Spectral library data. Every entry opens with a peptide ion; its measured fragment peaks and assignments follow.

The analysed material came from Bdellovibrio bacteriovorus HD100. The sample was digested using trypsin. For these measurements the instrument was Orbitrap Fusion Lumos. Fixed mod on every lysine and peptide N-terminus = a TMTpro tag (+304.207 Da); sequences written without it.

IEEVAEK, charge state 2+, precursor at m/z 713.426
1111.62; I=100
813.46; I=80
1270.73; I=80
1264.71; I=72
676.38; I=49 "b3+"
926.54; I=45
612.38; I=44
692.03; I=41
651.40; I=40 "y3+"
775.45; I=39 "b4+"
418.30; I=37 "b1+"
451.32; I=34 "y1+"
975.53; I=29 "b6+"
1008.55; I=29 "y6+"
846.49; I=25 "b5+"
226.83; I=25
726.42; I=24
1268.72; I=24
692.36; I=23
580.36; I=23 "y2+"
1267.71; I=23
202.08; I=23
579.81; I=22
547.30; I=22
959.98; I=19
305.21; I=19 "whole tag"
315.17; I=18
297.15; I=18
547.34; I=18 "b2+"
750.47; I=18 "y4+"
1054.60; I=18
230.17; I=18
390.30; I=17 "a1+"
879.51; I=16 "y5+"
956.97; I=14
816.40; I=14
629.34; I=13
1121.63; I=13
337.20; I=13
299.17; I=12
1094.59; I=11
1196.68; I=10
691.69; I=10
704.42; I=9 "precursor-H2O++"
745.36; I=8
1224.70; I=8
226.81; I=8
466.24; I=8
662.33; I=8
288.20; I=8
764.39; I=7
747.45; I=7 "a4+"
452.25; I=7
615.34; I=7
416.26; I=7
915.46; I=7
515.78; I=7
325.19; I=6
595.35; I=6
1193.67; I=6
372.19; I=6
763.89; I=5
566.31; I=5
1030.55; I=5
399.24; I=5
388.29; I=5
233.18; I=4
270.14; I=4
1043.53; I=4
298.14; I=4
388.20; I=4
1158.61; I=4
1143.60; I=4
835.43; I=4
861.50; I=3 "y5-H2O+"
438.27; I=3
1401.69; I=3
1037.57; I=3
1093.61; I=3
401.72; I=3
483.22; I=3
465.21; I=3
854.43; I=3
1400.67; I=3
1041.57; I=3
1178.67; I=2
1142.60; I=2
880.40; I=2
How sure: 99%

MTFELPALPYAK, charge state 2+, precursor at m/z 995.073
782.47; I=100 "y4+"
813.41; I=84 "b4+"
226.82; I=73
926.50; I=67 "b5+"
1063.64; I=40 "y7+"
451.32; I=36 "y1+"
436.25; I=30 "b1+"
522.36; I=27 "y2+"
537.30; I=22 "b2+"
1094.59; I=22 "b7+"
1208.67; I=21
895.55; I=14 "y5+"
684.37; I=14 "b3+"
230.17; I=13
898.51; I=12 "a5+"
1207.67; I=12 "b8+"
305.21; I=12 "whole tag"
1835.03; I=10
785.42; I=10 "a4+"
1829.01; I=8
408.26; I=8 "a1+"
1180.68; I=6
656.37; I=6 "a3+"
1829.98; I=5
282.18; I=5 "LPA internal"
1177.74; I=5
233.18; I=4
1023.55; I=4 "b6+"
966.60; I=4 "y6+"
378.16; I=4 "TFE internal"
1155.85; I=4
1834.00; I=4
2026.67; I=4
666.36; I=3 "b3-H2O+"
509.31; I=3 "a2+"
902.52; I=3
909.52; I=3
745.39; I=3
613.34; I=3
627.35; I=2
616.98; I=2
327.91; I=2
1967.71; I=2
209.31; I=2
How sure: 99%

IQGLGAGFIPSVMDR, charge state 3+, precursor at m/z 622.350
656.33; I=100
720.33; I=69
603.38; I=60 "b3+"
901.54; I=57 "b7+"
387.25; I=42
120.08; I=38 "Imm-F"
226.82; I=36
773.48; I=35 "b5+"
360.67; I=22
418.30; I=20 "b1+"
546.36; I=20 "b2+"
716.46; I=19 "b4+"
451.32; I=18
844.52; I=18 "b6+"
358.74; I=16
755.40; I=13
1048.61; I=13 "b8+"
175.12; I=11 "y1+"
422.76; I=11
819.40; I=10
959.49; I=10
902.56; I=9
390.30; I=9 "a1+"
559.28; I=9
1020.61; I=9 "a8+"
273.68; I=8
1087.55; I=7
731.44; I=7
344.74; I=7
429.75; I=7
745.45; I=7
1023.49; I=6
688.47; I=6 "a4+"
442.27; I=6
305.22; I=6 "whole tag"
639.31; I=6
302.19; I=5
609.39; I=5
328.67; I=5
522.35; I=4
579.38; I=4
501.80; I=4
508.34; I=4
611.38; I=4
517.37; I=4
404.28; I=4
228.13; I=4 "GLG internal"
602.37; I=4
536.25; I=3
703.31; I=3
564.40; I=3
451.28; I=3
205.10; I=3
901.65; I=3
506.29; I=3
809.47; I=3
219.15; I=3
262.15; I=3
476.27; I=3
1083.65; I=3
410.20; I=3
290.14; I=2 "y2+"
910.46; I=2
917.50; I=2
817.54; I=2
816.53; I=2 "a6+"
1816.21; I=2
1512.46; I=2
240.08; I=2
How sure: 99%